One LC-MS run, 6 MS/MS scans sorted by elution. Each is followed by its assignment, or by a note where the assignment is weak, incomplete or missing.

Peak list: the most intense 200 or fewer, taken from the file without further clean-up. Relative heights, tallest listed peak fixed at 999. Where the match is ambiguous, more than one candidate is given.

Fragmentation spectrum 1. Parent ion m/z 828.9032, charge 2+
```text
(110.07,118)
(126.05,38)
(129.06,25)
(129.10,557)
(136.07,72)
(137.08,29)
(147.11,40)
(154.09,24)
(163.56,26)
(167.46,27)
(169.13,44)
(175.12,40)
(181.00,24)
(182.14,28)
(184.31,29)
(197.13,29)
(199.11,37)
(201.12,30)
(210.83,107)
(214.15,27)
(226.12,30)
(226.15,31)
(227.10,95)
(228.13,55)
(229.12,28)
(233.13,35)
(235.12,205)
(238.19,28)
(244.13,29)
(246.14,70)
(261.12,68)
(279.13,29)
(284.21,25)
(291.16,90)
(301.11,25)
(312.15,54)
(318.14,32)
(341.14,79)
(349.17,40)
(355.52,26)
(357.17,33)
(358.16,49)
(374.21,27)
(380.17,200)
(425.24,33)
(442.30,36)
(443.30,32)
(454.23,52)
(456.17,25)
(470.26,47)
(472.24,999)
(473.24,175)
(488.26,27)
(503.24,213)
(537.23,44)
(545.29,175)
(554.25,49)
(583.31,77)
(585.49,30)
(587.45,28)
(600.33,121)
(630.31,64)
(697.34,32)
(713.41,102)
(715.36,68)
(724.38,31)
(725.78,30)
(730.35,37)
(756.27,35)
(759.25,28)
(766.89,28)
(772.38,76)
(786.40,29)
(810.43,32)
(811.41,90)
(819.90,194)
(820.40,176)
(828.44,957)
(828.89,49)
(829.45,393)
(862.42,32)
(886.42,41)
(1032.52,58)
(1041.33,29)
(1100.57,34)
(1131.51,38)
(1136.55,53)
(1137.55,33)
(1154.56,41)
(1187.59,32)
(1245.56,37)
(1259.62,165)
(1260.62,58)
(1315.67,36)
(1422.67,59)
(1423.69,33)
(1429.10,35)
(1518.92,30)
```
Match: HPYPYINPTAPDGSK
Reliability: 90%
Modified residues: none; Intensity explained: 32%; Protein: NADH dehydrogenase [ubiquinone] 1 beta subcomplex subunit 9 (LOC116296596, A0A6P8HYX0); Protein positions: 79-93; Precursor neutral mass: 1655.792 Da
Fragment assignments:
Imm-H	110.07
y1-H2O	129.10
Imm-Y	136.07
y1	147.11
b2	235.12
y3	291.16
int(APDG)	341.14
int(PYI)	374.21
b3-H2O	380.17
y5	503.24
y12++	630.31
y8	772.38
parent-H2O++	819.90
parent-H2O++ isotope	820.40
y9	886.42
b10-H2O	1136.55
b10-H2O isotope	1137.55
b10	1154.56
y12	1259.62
y12 isotope	1260.62
y13	1422.67
y13 isotope	1423.69

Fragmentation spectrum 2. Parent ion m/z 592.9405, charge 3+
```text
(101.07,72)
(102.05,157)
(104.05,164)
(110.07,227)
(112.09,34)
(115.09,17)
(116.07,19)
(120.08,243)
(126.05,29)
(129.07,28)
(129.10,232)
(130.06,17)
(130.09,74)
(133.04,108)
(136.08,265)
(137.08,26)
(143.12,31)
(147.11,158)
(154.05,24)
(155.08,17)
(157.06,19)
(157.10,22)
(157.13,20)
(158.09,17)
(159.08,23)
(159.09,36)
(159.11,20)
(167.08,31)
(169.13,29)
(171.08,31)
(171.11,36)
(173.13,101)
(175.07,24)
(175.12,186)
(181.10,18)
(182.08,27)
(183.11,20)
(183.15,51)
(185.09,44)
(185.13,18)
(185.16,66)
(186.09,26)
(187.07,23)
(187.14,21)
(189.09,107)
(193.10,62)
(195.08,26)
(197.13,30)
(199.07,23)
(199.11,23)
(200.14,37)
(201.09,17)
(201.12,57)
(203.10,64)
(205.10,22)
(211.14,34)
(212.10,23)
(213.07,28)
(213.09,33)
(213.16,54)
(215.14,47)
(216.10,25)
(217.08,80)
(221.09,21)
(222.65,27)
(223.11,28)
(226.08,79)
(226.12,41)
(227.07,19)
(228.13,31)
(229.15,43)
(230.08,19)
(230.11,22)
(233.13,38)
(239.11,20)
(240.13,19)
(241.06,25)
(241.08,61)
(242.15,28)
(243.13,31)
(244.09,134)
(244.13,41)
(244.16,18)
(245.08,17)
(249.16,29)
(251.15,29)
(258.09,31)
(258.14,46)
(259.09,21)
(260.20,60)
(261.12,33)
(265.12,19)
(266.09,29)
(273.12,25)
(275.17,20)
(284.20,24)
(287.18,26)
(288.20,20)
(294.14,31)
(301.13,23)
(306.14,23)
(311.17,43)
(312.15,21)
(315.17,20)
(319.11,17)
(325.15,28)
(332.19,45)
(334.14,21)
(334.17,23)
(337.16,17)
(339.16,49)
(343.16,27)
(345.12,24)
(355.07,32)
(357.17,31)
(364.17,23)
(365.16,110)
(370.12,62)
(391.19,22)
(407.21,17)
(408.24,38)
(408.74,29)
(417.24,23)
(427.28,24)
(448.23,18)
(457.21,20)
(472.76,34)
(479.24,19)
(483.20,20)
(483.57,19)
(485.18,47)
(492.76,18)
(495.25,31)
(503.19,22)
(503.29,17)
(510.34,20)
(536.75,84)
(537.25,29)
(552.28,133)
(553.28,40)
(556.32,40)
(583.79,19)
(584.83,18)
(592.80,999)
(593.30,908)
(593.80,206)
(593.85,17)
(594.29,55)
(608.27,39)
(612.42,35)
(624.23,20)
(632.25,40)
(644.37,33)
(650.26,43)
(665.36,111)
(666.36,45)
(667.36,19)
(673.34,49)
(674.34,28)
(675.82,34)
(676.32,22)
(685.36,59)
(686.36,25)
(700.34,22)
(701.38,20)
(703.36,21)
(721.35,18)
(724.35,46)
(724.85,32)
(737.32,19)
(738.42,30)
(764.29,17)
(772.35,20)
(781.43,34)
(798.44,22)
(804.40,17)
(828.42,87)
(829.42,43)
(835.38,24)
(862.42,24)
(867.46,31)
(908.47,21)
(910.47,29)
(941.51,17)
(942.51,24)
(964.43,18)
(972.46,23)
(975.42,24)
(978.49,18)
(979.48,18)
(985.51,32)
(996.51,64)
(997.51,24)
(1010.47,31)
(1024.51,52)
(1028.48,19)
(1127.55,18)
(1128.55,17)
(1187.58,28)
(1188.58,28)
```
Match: unidentified
Precursor neutral mass: 1775.800 Da

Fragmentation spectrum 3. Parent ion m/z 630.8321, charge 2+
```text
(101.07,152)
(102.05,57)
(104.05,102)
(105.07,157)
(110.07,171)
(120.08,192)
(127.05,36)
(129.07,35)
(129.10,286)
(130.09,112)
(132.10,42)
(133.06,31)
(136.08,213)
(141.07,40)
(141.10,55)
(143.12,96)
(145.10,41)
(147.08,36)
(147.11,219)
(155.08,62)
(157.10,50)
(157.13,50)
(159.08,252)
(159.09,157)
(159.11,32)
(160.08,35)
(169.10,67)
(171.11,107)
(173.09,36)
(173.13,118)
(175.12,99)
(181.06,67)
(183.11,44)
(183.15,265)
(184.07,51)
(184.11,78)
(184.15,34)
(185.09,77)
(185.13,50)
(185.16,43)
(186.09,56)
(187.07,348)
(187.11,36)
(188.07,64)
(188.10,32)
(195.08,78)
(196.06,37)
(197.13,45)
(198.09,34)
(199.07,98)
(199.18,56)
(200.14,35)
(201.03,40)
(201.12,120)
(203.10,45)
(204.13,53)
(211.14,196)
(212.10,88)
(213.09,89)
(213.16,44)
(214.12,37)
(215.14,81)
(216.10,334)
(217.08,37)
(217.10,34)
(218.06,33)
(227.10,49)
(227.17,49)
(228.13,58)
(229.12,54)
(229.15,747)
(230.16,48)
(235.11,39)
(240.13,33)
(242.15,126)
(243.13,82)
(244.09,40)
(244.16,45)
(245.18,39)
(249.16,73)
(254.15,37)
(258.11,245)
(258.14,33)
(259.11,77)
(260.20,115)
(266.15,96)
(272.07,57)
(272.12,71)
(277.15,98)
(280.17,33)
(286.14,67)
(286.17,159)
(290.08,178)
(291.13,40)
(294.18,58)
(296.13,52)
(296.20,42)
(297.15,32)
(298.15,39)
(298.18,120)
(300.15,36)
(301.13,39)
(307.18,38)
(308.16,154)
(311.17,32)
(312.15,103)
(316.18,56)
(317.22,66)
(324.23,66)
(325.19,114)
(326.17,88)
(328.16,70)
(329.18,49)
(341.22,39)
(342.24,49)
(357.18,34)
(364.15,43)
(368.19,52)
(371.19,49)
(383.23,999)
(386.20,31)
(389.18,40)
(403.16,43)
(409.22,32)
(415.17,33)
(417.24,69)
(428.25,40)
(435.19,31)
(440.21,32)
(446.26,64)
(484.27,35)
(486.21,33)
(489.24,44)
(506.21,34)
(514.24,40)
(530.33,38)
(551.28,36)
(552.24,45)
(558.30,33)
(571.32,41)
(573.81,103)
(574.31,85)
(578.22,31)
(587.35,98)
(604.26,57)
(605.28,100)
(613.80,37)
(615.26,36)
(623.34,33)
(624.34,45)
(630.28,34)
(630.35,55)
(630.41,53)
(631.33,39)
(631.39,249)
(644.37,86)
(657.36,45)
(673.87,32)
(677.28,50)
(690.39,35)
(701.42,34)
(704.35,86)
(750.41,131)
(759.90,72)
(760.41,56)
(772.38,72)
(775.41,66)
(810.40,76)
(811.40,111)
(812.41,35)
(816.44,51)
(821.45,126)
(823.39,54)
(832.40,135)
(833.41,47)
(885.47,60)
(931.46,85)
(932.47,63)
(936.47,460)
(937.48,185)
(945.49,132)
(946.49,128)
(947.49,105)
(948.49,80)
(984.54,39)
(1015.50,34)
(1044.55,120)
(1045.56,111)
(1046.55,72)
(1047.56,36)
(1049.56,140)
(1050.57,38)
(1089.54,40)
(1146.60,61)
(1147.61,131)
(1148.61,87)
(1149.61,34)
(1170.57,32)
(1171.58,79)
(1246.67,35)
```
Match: NPIDAYNNVLK
Reliability: 99%
Modified residues: none; Intensity explained: 18%; Protein: Vacuolar protein sorting-associated protein 35 (LOC116306444, A0A6P8IYX6); Protein positions: 406-416; Precursor neutral mass: 1259.650 Da
Fragment assignments:
y1-H2O	129.10
y1-NH3	130.09
Imm-Y	136.08
y1	147.11
a2	184.11
b2-NH3	195.08
b2	212.10
y2	260.20
y5++	294.18
b3-H2O	307.18
b3-NH3	308.16
b3	325.19
y3-NH3	342.24
b4	440.21
y10++	573.81
y10++ isotope	574.31
y5	587.35
y6	750.41
y7	821.45
y8	936.47
y8 isotope	937.48
y9	1049.56
y9 isotope	1050.57
Looks chimeric with: DAALGDVVTVGQC(+57.02)RPLSK (3+, m/z 629.33): b2 187.07, b3 258.11, b4 371.19, y6 760.41, y8 945.49, y9 1044.55

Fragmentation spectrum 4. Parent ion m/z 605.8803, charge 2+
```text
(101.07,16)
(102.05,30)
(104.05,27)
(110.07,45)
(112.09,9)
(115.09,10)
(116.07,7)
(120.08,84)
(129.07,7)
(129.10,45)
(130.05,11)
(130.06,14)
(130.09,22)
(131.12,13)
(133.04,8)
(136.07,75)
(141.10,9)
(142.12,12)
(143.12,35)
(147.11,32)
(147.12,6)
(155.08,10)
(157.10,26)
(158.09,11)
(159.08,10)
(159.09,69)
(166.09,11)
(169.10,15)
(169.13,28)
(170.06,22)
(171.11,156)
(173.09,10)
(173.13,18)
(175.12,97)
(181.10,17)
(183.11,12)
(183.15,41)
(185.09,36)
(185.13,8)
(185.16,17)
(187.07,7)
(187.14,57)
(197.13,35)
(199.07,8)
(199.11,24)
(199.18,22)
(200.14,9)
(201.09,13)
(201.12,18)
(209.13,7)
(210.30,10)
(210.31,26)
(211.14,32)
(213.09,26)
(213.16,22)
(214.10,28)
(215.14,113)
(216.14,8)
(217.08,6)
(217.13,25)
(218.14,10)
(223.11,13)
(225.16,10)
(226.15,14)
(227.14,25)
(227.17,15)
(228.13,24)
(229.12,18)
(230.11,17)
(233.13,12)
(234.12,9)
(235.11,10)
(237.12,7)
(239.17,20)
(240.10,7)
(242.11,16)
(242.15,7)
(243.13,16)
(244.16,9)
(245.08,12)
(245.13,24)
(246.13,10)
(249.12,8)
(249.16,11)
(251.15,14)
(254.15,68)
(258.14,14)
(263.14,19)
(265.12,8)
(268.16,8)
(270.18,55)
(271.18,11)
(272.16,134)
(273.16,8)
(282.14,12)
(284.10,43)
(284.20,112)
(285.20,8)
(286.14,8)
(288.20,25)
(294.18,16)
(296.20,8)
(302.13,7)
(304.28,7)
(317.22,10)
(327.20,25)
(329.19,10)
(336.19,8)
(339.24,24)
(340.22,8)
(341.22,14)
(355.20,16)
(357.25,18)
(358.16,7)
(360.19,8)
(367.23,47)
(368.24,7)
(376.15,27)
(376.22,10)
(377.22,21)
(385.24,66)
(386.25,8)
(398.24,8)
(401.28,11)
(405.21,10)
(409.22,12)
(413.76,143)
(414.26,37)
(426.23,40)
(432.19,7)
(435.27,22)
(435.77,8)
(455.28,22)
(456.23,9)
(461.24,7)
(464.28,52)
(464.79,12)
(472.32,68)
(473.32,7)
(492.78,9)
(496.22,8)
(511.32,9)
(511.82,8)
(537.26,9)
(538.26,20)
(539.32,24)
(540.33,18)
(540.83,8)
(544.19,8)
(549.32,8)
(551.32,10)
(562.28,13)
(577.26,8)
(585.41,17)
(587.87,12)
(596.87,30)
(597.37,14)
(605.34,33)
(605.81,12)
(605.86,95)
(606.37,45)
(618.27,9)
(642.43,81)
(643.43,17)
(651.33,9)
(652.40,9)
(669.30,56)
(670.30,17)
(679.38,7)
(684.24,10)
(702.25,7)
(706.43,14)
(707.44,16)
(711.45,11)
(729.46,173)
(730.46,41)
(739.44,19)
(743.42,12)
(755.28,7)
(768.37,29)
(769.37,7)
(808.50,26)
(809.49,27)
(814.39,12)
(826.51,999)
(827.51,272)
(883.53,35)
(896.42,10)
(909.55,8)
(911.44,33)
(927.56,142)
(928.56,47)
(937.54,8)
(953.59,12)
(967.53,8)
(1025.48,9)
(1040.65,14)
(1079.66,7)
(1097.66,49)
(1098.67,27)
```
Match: IAVQVIDAILR
Reliability: 50%
Precursor neutral mass: 1209.746 Da
Fragment assignments:
Imm-Q	101.07
Imm-R-NH3	112.09
y1-NH3	158.09
y1	175.12
b2	185.13
y2-NH3	271.18
b3	284.20
b3 isotope	285.20
y2	288.20
y5++	294.18
y3	401.28
y8-H2O++	455.28
y8++	464.28
y8++ isotope	464.79
y4	472.32
y4 isotope	473.32
b5	511.32
parent-H2O++	596.87
parent-H2O++ isotope	597.37
y8-H2O	909.55
y8	927.56
y8 isotope	928.56
y10-H2O	1079.66
y10	1097.66
y10 isotope	1098.67

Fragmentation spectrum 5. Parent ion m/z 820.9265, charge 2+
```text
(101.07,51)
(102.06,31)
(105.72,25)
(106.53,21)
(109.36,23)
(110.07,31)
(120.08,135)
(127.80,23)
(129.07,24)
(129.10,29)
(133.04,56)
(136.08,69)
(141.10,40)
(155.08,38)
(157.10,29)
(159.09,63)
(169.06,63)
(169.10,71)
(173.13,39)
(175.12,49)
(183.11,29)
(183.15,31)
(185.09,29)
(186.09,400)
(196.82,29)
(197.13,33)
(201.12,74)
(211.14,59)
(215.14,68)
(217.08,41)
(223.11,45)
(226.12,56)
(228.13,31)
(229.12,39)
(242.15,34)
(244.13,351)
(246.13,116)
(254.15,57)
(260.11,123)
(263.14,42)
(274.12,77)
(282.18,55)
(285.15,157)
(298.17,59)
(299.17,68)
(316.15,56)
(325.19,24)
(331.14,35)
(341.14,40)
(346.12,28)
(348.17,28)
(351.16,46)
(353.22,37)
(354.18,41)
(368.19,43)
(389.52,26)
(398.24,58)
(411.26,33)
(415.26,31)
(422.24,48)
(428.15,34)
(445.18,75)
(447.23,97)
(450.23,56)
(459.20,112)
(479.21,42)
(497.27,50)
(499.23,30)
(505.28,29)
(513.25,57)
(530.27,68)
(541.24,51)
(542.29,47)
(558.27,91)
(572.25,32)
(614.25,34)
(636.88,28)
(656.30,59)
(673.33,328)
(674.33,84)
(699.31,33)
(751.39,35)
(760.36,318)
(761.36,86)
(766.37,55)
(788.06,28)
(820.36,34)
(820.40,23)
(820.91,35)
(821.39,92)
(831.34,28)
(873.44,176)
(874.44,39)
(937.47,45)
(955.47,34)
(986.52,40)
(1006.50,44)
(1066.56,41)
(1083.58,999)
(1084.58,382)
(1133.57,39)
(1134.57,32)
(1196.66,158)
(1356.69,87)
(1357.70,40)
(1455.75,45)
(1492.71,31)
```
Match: no peptide assigned
Precursor neutral mass: 1639.838 Da

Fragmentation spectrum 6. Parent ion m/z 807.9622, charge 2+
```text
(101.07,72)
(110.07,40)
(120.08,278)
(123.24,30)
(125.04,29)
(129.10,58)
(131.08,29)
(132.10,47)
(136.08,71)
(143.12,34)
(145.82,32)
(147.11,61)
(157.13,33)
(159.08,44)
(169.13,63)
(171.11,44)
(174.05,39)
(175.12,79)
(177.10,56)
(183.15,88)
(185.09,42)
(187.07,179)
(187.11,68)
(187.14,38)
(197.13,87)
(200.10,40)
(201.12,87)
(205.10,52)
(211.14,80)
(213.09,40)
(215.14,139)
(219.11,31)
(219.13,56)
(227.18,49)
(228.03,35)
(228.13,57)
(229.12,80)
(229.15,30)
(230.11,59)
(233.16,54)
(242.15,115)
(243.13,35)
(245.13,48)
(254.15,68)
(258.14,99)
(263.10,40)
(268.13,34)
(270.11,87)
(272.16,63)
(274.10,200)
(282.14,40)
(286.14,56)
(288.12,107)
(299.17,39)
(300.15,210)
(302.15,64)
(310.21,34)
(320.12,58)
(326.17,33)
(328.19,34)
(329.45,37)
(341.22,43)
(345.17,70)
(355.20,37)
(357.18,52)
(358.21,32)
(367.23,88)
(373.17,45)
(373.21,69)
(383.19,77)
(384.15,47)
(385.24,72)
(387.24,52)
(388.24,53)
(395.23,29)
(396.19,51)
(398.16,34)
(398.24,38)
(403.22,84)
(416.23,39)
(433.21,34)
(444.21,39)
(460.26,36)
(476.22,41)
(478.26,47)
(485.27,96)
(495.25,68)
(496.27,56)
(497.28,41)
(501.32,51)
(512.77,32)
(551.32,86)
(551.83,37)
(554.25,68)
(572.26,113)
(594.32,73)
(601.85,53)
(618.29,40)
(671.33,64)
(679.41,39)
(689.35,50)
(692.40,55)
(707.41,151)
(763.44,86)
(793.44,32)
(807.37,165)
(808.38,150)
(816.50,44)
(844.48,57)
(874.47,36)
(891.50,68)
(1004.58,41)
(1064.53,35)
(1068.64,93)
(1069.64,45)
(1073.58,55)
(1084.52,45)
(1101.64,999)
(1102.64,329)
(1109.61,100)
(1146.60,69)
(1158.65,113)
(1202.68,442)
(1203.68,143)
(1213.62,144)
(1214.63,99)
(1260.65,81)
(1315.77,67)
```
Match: EGLITPLQAYQLLR
Reliability: 99%
Modified residues: none; Intensity explained: 34%; Protein: Leucine-rich PPR motif-containing protein, mitochondrial-like (LOC116300072, A0A6P8IET1); Protein positions: 126-139; Precursor neutral mass: 1613.910 Da
Fragment assignments:
Imm-Q	101.07
Imm-Y	136.08
a2	159.08
y1	175.12
b2	187.07
a3	272.16
b3-H2O	282.14
b3	300.15
int(GLIT)	385.24
b4-H2O	395.23
b5-H2O	496.27
y9++	551.32
y9++ isotope	551.83
y10++	601.85
y5	692.40
y6	763.44
y7-NH3	874.47
y7	891.50
y8	1004.58
y9	1101.64
y9 isotope	1102.64
y10	1202.68
y10 isotope	1203.68
y11	1315.77

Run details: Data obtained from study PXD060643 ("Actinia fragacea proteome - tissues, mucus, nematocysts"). This sample is of Actinia fragacea origin. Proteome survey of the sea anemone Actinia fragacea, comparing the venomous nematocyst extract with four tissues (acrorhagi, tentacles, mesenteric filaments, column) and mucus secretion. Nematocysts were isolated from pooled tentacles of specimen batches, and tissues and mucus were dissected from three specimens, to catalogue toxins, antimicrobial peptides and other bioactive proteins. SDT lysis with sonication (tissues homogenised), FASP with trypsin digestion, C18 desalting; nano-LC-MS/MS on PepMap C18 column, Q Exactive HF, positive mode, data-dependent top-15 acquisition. Recorded for this sample: extract: SDT buffer protein extract, trypsin digest. The proteins were cleaved with trypsin. Source instrument: Q Exactive HF.